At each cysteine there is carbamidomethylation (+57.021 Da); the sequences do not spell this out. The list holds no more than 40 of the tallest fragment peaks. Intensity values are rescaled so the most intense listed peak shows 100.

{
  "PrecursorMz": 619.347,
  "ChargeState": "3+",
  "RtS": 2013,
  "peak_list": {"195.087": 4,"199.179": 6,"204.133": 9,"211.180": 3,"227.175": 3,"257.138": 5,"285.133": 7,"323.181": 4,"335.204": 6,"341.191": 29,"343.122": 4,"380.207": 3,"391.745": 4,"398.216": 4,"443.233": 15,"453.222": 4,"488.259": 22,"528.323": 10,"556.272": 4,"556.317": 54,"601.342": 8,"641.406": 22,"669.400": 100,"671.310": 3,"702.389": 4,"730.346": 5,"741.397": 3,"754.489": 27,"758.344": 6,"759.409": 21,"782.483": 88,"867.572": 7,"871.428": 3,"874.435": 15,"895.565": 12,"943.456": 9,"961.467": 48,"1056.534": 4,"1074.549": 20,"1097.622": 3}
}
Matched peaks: 204.133: y2 +GK; 341.191: y3 +H; 488.259: y4 +F; 601.342: y5 +I; 702.389: y6 +T; 759.409: y7 +G; 380.207: y7^2+; 874.435: y8 +D; 961.467: y9 +S; 1074.549: y10 +L; 443.233: b4; 556.317: b5 +I; 669.400: b6 +L; 335.204: b6^2+; 782.483: b7 +L; 391.745: b7^2+; 895.565: b8 +L; 1097.622: b10 +SD; 323.181: y3-H2O; 741.397: y7-H2O; 943.456: y9-H2O; 1056.534: y10-H2O; 528.323: a5; 641.406: a6; 754.489: a7; 867.572: a8; 195.087: int HG; 199.179: int IL-CO; 227.175: int IL; 257.138: int FH-CO; 285.133: int FH; 398.216: int IFH
Suggested sequence: RQSAILLLSDGTIFHGK
Assignment confidence: almost certain
Elemental formula: C83H138N24O24
Bonds covered: 12 of 16
Protein's organism: Flavobacterium johnsoniae
Precursor neutral mass: 1855.019 Da

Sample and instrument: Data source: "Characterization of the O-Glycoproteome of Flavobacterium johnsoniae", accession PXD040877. The specimen is from Flavobacterium johnsoniae UW101. Recorded for this sample: strain: UW101; material: soluble fraction; extract: SDS-PAGE gel bands, trypsin digest. Proteins were subjected to digestion with trypsin. Data were collected on Orbitrap Fusion Lumos.